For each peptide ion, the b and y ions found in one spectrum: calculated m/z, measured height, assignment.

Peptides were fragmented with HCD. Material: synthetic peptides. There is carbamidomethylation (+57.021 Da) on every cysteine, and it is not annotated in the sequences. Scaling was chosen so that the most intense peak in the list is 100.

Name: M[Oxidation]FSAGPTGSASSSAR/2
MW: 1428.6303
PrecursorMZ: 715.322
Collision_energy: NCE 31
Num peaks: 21
175.12 8 y1
246.16 2 y2
295.11 58 b2
333.19 4 y3
382.14 23 b3
420.22 4 y4
453.18 4 b4
460.73 12 y10++
489.24 9 y11++
507.25 12 y5
510.20 5 b5
568.27 3 y13++
578.29 12 y6
665.32 11 y7
722.34 28 y8
823.39 10 y9
920.44 71 y10
977.46 100 y11
1048.50 63 y12
1135.53 61 y13
1282.60 6 y14

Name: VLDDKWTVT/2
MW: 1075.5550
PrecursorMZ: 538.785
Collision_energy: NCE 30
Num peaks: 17
120.07 79 y1
213.16 77 b2
219.13 21 y2
328.19 10 b3
429.72 9 b7++
443.21 5 b4
479.26 2 b8++
489.25 3 y8++
506.26 6 y4
571.31 9 b5
634.36 7 y5
749.38 11 y6
757.39 15 b6
858.44 80 b7
864.41 100 y7
957.50 26 b8
977.49 26 y8

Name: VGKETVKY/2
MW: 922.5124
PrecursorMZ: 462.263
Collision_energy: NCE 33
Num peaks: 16
157.10 15 b2
182.08 100 y1
258.14 4 b5++
285.19 14 b3
310.18 64 y2
384.22 24 y6++
409.24 8 y3
412.73 58 y7++
414.23 30 b4
510.29 17 y4
515.28 64 b5
614.35 54 b6
639.33 37 y5
742.45 10 b7
767.43 16 y6
824.45 72 y7

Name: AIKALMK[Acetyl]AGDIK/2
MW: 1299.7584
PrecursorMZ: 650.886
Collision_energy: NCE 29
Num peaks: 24
147.11 21 y1
185.13 12 b2
260.20 41 y2
313.22 10 b3
375.22 3 y3
384.26 28 b4
432.25 8 y4
497.34 13 b5
503.28 15 y5
521.29 1 b10++
558.83 100 y10++
577.83 1 b11++
615.37 9 y11++
628.39 7 b6
673.39 19 y6
798.49 5 b7
804.43 42 y7
869.53 4 b8
917.51 48 y8
926.55 3 b9
988.55 79 y9
1041.58 24 b10
1116.64 25 y10
1154.66 9 b11

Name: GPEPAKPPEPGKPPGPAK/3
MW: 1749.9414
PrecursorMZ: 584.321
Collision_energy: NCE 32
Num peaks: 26
147.11 8 y1
155.08 66 b2
283.67 5 y6++
284.12 33 b3
347.72 2 y7++
372.22 2 y4
387.71 4 b8++
424.75 41 y9++
452.23 4 b9++
469.28 5 y5
537.80 4 y11++
566.33 50 y6
580.31 4 b6
586.33 100 y12++
650.37 17 y13++
685.89 6 y14++
694.42 3 y7
734.42 80 y15++
751.45 8 y8
798.94 8 y16++
802.93 3 b17++
848.50 43 y9
903.46 19 b9
977.54 3 y10
1074.59 10 y11
1171.65 40 y12

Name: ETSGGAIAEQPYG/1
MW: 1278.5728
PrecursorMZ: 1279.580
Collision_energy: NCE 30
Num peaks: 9
239.10 46 y2
336.16 100 y3
432.17 5 b5
464.21 17 y4
503.21 52 b6
616.29 36 b7
687.33 23 b8
816.37 20 b9
944.43 13 b10

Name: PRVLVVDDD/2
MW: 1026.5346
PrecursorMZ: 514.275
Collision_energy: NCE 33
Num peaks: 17
134.04 25 y1
233.66 4 b4++
249.07 50 y2
254.16 7 b2
283.19 10 b5++
332.73 4 b6++
353.23 4 b3
364.10 15 y3
390.24 12 b7++
447.76 6 b8++
463.17 6 y4
466.31 32 b4
562.24 1 y5
565.38 100 b5
664.45 50 b6
779.48 42 b7
894.50 16 b8

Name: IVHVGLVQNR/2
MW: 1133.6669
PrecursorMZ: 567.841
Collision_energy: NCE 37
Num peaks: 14
175.12 12 y1
213.16 3 b2
289.16 3 y2
350.22 40 b3
417.22 3 y3
449.29 2 b4
461.76 21 y8++
506.31 4 b5
511.30 1 y9++
516.29 8 y4
629.37 6 y5
686.39 100 y6
785.46 63 y7
922.52 18 y8

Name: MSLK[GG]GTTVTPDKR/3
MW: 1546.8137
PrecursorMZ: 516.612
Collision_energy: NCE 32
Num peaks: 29
152.11 2 y2++
175.12 16 y1
219.08 15 b2
258.15 30 y4++
303.21 89 y2
308.67 16 y5++
316.17 1 b5++
332.16 1 b3
358.21 3 y6++
408.73 5 y7++
418.24 7 y3
459.26 4 y8++
487.77 10 y9++
515.29 100 y4
574.30 7 b4
608.84 28 y10++
616.34 76 y5
623.31 2 b11++
665.38 17 y11++
687.36 2 b12++
708.89 29 y12++
715.41 21 y6
732.37 6 b6
816.46 17 y7
833.42 14 b7
917.51 7 y8
932.49 5 b8
974.53 29 y9
1216.66 2 y10

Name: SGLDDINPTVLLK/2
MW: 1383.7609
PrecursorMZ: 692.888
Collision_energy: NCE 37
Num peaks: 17
145.06 22 b2
147.11 36 y1
258.14 36 b3
260.20 31 y2
335.73 1 y6++
373.17 37 b4
373.28 59 y3
472.35 24 y4
488.20 31 b5
573.40 8 y5
601.28 5 b6
670.45 100 y6
715.33 2 b7
784.49 54 y7
897.58 18 y8
1012.60 18 y9
1127.63 29 y10

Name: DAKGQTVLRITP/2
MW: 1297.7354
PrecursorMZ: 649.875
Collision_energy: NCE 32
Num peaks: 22
116.07 38 y1
187.07 11 b2
217.12 26 y2
315.17 12 b3
372.19 24 b4
485.28 37 b9++
486.30 18 y4
500.25 17 b5
541.82 24 b10++
556.84 78 y10++
592.34 100 b11++
599.39 22 y5
698.46 18 y6
700.36 3 b7
799.50 38 y7
813.45 3 b8
927.56 19 y8
969.55 4 b9
984.58 95 y9
1082.63 5 b10
1112.68 3 y10
1183.68 4 b11